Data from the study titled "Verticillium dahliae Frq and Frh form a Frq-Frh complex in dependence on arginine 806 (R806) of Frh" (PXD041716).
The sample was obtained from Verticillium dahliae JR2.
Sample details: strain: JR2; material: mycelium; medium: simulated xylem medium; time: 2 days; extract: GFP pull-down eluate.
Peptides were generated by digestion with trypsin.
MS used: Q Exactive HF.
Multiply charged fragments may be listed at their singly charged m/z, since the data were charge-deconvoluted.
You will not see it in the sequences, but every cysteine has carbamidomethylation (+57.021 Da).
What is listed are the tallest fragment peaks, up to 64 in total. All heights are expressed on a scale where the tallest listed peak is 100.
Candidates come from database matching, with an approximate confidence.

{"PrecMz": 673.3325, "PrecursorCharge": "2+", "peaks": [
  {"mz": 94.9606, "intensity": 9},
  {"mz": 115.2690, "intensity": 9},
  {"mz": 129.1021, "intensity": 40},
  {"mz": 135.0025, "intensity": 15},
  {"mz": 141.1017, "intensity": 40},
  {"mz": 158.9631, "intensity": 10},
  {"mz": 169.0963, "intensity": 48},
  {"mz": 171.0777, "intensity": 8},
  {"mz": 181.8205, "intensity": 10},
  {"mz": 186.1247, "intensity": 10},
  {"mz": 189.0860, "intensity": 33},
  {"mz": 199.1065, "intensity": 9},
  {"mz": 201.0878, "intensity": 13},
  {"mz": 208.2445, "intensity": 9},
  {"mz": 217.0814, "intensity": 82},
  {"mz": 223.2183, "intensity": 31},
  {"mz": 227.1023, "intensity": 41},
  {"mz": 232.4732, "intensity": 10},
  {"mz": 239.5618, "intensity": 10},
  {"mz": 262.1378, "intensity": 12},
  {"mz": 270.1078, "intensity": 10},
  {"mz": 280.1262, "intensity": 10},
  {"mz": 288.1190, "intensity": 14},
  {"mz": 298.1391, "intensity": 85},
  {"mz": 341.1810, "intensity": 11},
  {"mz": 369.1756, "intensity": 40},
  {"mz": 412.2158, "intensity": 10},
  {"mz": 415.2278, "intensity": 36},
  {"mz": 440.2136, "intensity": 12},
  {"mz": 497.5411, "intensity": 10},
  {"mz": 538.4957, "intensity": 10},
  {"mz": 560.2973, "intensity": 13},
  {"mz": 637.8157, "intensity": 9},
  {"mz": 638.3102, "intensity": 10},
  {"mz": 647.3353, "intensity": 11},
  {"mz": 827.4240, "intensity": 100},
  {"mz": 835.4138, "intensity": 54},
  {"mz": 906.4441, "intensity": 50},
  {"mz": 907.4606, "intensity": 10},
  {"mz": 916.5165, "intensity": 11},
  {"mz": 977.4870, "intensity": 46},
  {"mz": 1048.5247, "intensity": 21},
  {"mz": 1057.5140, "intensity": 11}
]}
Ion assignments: 262.1378: y2, 560.2973: y5, 647.3353: y6, 835.4138: y8, 906.4441: y9, 977.4870: y10, 1048.5247: y11, 637.8157: y13++, 169.0963: b2, 298.1391: b3, 369.1756: b4, 440.2136: b5, 129.1021: y1-H2O, 280.1262: b3-H2O, 141.1017: a2, 341.1810: a4, 412.2158: a5, 171.0777: int(ST-H2O), 189.0860: int(ST), 199.1065: int(PE-CO), 201.0878: int(EA), 227.1023: int(PE)
Shortlist:
1. APEAAASTSAVQDK: 99%
Calculated mass: 1344.6521 Da
Backbone bonds with an ion: 9 of 13
Stretches of unproven order: S7-T8, A10-Q12, D13-K14